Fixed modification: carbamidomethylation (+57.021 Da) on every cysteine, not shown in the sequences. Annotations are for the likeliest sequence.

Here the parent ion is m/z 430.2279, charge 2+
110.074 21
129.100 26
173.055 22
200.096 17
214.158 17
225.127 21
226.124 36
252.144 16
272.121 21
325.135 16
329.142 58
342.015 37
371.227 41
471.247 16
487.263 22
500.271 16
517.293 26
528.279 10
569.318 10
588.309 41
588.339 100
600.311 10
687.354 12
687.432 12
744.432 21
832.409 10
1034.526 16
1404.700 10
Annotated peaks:
* 517.293 = y4
* 588.339 = y5 +A
* 744.432 = y7 +GV
* 173.055 = b2 +DG
* 272.121 = b3 +V
* 371.227 = y3-H2O
* 500.271 = y4-NH3
Possible sequences:
  DGVAQELK: almost certain
Monoisotopic mass: 858.4447 Da
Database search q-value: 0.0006

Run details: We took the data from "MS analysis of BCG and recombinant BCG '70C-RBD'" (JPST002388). Sample conditions: organism: Mycobacterium bovis BCG; medium: Sauton medium; extract: SDS-PAGE gel band, in-gel trypsin digest. Proteins were cut into peptides with trypsin. The mass spectrometer used for acquisition was TripleTOF 5600.